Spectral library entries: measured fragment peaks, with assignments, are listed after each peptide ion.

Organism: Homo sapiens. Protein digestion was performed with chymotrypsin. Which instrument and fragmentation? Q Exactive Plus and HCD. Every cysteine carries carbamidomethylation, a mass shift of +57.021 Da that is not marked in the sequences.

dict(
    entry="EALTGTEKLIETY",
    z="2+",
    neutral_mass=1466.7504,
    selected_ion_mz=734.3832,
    mzs=[102.055, 110.072, 120.081, 129.102, 136.076, 155.081, 165.055, 166.053, 166.086, 173.092, 182.081, 183.075, 185.092, 187.144, 197.128, 201.087, 210.026, 213.087, 215.139, 229.155, 231.097, 237.122, 240.133, 243.134, 263.140, 265.118, 268.166, 279.135, 283.129, 296.161, 314.171, 376.150, 379.199, 394.163, 397.208, 410.247, 415.219, 529.298, 585.371, 630.346, 634.275, 635.030, 642.386, 666.309, 684.321, 743.431, 766.435, 771.429, 825.412, 830.420, 854.465, 872.472, 907.480, 924.489, 925.501, 943.508, 973.522, 1035.528, 1038.583, 1053.549, 1056.592, 1136.590, 1154.596, 1185.635],
    intensities=[0.18, 0.13, 0.23, 0.51, 0.43, 0.09, 0.23, 0.27, 0.12, 0.28, 1.00, 0.18, 0.08, 0.11, 0.07, 0.86, 0.09, 0.12, 0.21, 0.17, 0.16, 0.07, 0.09, 0.10, 0.09, 0.11, 0.09, 0.31, 0.78, 0.14, 0.19, 0.09, 0.08, 0.11, 0.18, 0.07, 0.09, 0.13, 0.07, 0.14, 0.11, 0.10, 0.15, 0.07, 0.10, 0.22, 0.08, 0.13, 0.07, 0.09, 0.08, 0.24, 0.07, 0.07, 0.23, 0.27, 0.10, 0.08, 0.10, 0.18, 0.20, 0.11, 0.22, 0.15],
    ion=["a1", "", "", "", "imm. Y", "", "", "", "", "a2", "y1", "b2-H2O", "", "int LT-CO", "int LT-H2O", "b2", "", "int TE-H2O", "int LT", "", "int TE", "", "", "int IE", "", "y2-H2O", "", "", "y2", "b3-H2O", "b3", "", "", "y3-H2O", "b4-H2O", "", "b4", "", "", "", "", "", "", "", "b7-H2O", "", "y6", "", "", "b8", "", "", "", "", "b9-H2O", "b9", "", "y9-H2O", "b10-H2O", "y9", "b10", "y10-H2O", "y10", "b11"]
)
Assignment confidence: 0.99

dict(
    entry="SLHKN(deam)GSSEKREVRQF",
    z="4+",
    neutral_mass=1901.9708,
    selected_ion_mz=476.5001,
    mzs=[106.050, 110.072, 120.081, 129.102, 136.076, 156.077, 165.055, 173.128, 182.081, 195.087, 201.123, 223.155, 226.155, 248.150, 251.150, 266.161, 320.169, 338.182, 356.667, 363.180, 389.703, 421.969, 422.217, 426.470, 426.721, 435.480, 439.733, 439.983, 441.565, 443.246, 454.742, 454.991, 463.235, 463.488, 466.928, 467.493, 467.741, 470.909, 471.997, 472.246, 472.495, 481.780, 513.596, 516.930, 519.269, 522.607, 522.940, 542.299, 546.301, 562.287, 562.620, 568.292, 581.302, 589.818, 605.987, 623.310, 633.333, 645.821, 653.338, 661.844, 710.357, 710.850, 719.357, 783.404],
    intensities=[0.04, 0.49, 0.07, 0.36, 0.11, 0.07, 0.06, 0.95, 0.09, 0.06, 0.11, 0.03, 0.03, 0.03, 0.07, 0.08, 0.04, 0.04, 0.03, 0.03, 0.05, 0.04, 0.03, 0.26, 0.27, 0.03, 0.10, 0.06, 0.05, 0.03, 0.07, 0.12, 0.06, 0.03, 0.06, 0.03, 0.04, 0.04, 0.08, 0.14, 0.09, 0.27, 0.03, 0.05, 0.11, 0.11, 0.12, 0.03, 0.08, 0.10, 0.14, 1.00, 0.04, 0.16, 0.05, 0.04, 0.07, 0.03, 0.03, 0.17, 0.03, 0.05, 0.32, 0.20],
    ion=["", "imm. H", "imm. F", "", "", "", "", "a2", "", "", "b2", "int LH-CO", "", "", "int LH", "int HK", "b3-H2O", "b3", "", "b7++", "", "", "", "y14++++", "y14++++ M+1", "", "", "", "y11+++", "", "y15++++", "y15++++ M+1", "", "", "", "", "", "", "prec-H2O++++", "prec-NH3++++", "prec-NH3++++ M+1", "y7++", "", "", "", "y13+++", "y13+++ M+1", "", "y8++", "", "", "y14+++", "b5", "y9++", "y15+++", "", "y10++", "", "", "y11++", "y12-H2O++", "y12-NH3++", "y12++", "y13++"]
)
Assignment confidence: 0.99

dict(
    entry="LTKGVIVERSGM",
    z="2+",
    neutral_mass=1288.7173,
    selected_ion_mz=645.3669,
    mzs=[101.071, 105.279, 110.072, 120.081, 129.102, 136.076, 142.122, 150.058, 159.092, 171.113, 173.128, 178.054, 182.081, 187.144, 188.070, 201.123, 203.103, 205.096, 210.025, 212.139, 215.138, 216.097, 225.098, 230.150, 237.092, 240.134, 257.197, 285.191, 297.156, 343.235, 377.682, 382.245, 398.275, 400.256, 413.204, 421.714, 450.215, 471.328, 477.228, 499.324, 512.253, 530.281, 538.299, 555.771, 579.254, 588.826, 593.819, 601.293, 603.314, 612.313, 617.286, 624.356, 625.360, 627.267, 678.323, 791.407, 811.435, 825.393, 890.474, 941.421, 947.496, 953.449, 983.556, 1075.592],
    intensities=[0.05, 0.04, 0.12, 0.03, 1.00, 0.07, 0.04, 0.03, 0.05, 0.03, 0.09, 0.03, 0.04, 0.12, 0.06, 0.06, 0.03, 0.06, 0.05, 0.04, 0.08, 0.03, 0.04, 0.17, 0.03, 0.03, 0.04, 0.03, 0.03, 0.03, 0.03, 0.06, 0.04, 0.07, 0.06, 0.04, 0.06, 0.06, 0.09, 0.09, 0.03, 0.04, 0.50, 0.03, 0.11, 0.10, 0.03, 0.03, 0.03, 0.06, 0.04, 0.06, 0.07, 0.07, 0.27, 0.48, 0.04, 0.05, 0.15, 0.04, 0.71, 0.06, 0.09, 0.15],
    ion=["", "", "", "", "", "", "", "y1", "", "", "", "", "", "a2", "", "", "", "", "", "int TK-H2O", "b2", "", "", "int TK", "", "", "", "int KGV", "", "b3", "", "b4-H2O", "int KGVI", "b4", "", "", "y4", "a5", "", "b5", "", "", "y10++", "", "y5", "y11++", "", "", "", "", "", "", "", "", "y6", "y7", "", "", "y8", "", "y9", "", "", "y10"]
)
Assignment confidence: 0.99